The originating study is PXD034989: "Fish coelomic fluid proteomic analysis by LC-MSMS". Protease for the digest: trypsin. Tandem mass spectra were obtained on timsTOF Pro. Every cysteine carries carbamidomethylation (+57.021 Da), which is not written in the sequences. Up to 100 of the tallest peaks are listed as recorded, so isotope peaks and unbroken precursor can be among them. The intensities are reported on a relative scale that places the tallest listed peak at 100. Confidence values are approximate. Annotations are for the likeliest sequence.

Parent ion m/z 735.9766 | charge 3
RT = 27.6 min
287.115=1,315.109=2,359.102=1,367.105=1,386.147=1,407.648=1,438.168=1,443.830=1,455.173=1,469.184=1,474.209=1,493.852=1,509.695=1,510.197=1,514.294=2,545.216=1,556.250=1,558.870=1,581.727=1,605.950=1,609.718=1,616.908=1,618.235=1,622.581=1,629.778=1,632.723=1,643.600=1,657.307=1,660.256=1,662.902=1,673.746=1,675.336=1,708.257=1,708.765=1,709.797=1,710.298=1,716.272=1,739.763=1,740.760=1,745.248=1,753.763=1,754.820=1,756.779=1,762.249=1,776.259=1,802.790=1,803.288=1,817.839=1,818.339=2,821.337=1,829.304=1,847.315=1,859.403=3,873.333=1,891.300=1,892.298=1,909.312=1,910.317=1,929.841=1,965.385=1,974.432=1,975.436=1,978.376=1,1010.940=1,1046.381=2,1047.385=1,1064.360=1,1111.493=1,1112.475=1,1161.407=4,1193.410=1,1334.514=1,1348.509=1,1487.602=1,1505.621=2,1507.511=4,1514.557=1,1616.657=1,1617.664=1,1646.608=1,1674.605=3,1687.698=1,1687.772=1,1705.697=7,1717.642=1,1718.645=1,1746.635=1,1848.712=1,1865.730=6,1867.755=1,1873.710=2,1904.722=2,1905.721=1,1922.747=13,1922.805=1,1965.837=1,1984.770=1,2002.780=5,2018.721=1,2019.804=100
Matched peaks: 514.294: y5; 859.403: y8; 974.432: y9; 1111.493: y10; 556.250: y10 2+; 629.778: y11 2+; 709.797: y12 2+; 1505.621: y13; 817.839: y14 2+; 1705.697: y15; 1865.730: y16; 1922.747: y17; 2019.804: y18; 1487.602: y13-H2O; 1616.657: y14-H2O; 1687.698: y15-H2O; 1848.712: y16-NH3; 2002.780: y18-NH3; 1674.605: b15-H2O; 315.109: int PGC; 386.147: int QCP; 438.168: int HDGQ; 710.298: y12 2+ M+1; 818.339: y14 2+ M+1; 975.436: y9 M+1; 1617.664: y14-H2O M+1
Peptide: SVPGCAESCFHDGQCPAAQK
Confidence in the match: 90%
Molecular formula: C89H136N28O32S3 | Error: +1.9 ppm | Intensity explained: 75% | Cleavages seen: 12 of 19 | Order not shown by the fragments: S1-V2, G13-C15, P16-K20